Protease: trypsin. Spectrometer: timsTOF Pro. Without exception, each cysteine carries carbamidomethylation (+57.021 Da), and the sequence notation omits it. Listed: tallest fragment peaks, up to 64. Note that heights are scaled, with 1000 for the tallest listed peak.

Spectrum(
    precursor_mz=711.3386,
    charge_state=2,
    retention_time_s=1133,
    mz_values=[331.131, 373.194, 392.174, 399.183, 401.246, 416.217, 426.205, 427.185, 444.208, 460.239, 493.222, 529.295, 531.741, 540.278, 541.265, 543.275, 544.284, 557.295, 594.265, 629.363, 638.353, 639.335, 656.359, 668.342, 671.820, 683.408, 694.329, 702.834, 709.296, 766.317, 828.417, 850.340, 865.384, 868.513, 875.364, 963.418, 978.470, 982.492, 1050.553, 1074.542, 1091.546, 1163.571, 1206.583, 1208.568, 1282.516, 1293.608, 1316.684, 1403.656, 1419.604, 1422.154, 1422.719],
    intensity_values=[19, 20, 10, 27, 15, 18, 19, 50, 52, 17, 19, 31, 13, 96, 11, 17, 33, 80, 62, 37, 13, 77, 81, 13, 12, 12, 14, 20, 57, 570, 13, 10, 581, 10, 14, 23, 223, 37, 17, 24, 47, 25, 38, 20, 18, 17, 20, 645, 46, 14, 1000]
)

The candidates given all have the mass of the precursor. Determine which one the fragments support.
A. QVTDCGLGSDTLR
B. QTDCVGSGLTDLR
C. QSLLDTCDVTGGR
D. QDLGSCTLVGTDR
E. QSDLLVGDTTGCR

QSDLLVGDTTGCR, candidate E.

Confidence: secure, 99%
Peak assignments:
m/z 331.13: b3
m/z 392.17: y3
m/z 416.22: a4
m/z 426.21: b4-H2O
m/z 427.19: b4-NH3
m/z 444.21: b4
m/z 493.22: y4
m/z 557.30: b5
m/z 594.27: y5
m/z 638.35: b6-H2O
m/z 639.34: b6-NH3
m/z 656.36: b6
m/z 702.83: precursor-NH3 2+
m/z 709.30: y6
m/z 766.32: y7
m/z 828.42: b8
m/z 865.38: y8
m/z 978.47: y9
m/z 1074.54: y10-NH3
m/z 1091.55: y10
m/z 1206.58: y11
m/z 1293.61: y12